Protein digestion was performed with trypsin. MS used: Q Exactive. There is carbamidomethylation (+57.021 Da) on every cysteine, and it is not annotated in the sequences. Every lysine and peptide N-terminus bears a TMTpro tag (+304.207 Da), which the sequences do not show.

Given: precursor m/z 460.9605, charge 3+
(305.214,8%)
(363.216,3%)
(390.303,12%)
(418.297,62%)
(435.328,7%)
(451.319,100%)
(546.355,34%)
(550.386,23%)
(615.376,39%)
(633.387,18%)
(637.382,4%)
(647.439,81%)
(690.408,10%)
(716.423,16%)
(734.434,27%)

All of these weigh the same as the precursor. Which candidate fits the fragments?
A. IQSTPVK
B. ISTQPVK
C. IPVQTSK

Pick A, IQSTPVK. Ion types: b and y; matched: 7 for A, 5 for B and 2 for C.

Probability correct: 99%
Matched peaks: 451.319 = y1, 550.386 = y2, 647.439 = y3, 418.297 = b1, 546.355 = b2, 633.387 = b3, 734.434 = b4, 615.376 = b3-H2O, 716.423 = b4-H2O, 390.303 = a1, 305.214 = whole tag